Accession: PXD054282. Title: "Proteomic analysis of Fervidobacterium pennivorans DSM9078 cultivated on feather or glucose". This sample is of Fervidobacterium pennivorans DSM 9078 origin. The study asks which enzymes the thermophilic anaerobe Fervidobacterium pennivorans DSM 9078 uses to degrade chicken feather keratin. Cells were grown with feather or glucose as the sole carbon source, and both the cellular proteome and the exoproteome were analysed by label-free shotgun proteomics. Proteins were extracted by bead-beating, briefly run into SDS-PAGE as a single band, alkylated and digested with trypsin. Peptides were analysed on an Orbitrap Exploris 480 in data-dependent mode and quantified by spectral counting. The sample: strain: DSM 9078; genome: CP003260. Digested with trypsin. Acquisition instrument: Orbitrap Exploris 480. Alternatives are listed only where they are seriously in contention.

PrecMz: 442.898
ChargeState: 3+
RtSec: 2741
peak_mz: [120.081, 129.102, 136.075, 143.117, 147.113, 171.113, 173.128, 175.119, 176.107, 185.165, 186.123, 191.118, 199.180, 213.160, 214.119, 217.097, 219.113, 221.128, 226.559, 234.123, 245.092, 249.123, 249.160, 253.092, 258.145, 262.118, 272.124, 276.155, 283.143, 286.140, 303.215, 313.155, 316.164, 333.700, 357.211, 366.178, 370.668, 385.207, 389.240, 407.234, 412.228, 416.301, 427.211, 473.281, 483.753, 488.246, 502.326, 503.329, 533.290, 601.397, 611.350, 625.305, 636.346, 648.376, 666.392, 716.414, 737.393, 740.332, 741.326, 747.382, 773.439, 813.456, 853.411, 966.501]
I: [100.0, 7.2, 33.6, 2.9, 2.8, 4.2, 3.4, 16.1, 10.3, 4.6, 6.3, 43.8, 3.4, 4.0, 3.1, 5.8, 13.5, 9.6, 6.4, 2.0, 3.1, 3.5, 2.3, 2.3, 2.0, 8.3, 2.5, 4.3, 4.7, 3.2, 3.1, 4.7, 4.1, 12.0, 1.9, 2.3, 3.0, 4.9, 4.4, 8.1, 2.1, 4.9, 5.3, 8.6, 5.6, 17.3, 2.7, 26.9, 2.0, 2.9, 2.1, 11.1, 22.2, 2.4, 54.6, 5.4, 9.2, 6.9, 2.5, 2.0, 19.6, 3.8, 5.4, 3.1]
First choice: FNVLLDHPSER (secure, 99%)
Modifications: none
Chemical formula: C59H91N17O18
Calculated mass: 1325.6728 Da
Explained intensity: 33%
Bond coverage: 7 of 10
Taxon: Fervidobacterium pennivorans
Neutral mass: 1325.672 Da
Residues whose order the peaks leave open: F1-N2, P8-E10
Ions assigned: y1 175.119, y4 488.246, y5 625.305, y5^2+ 313.155, y6 740.332, y6^2+ 370.668, y7 853.411, y7^2+ 427.211, y8 966.501, y8^2+ 483.753, y9^2+ 533.290, b2 262.118, b2-NH3 245.092, a2 234.123, int. LDH 366.178, immonium F 120.081
Looks chimeric with: LGDVLIEK (2+), giving y1 147.113, b2 171.113, y2 276.155, b3 286.140, b4 385.207, y3 389.240, y4 502.326, y6 716.414, y7 773.439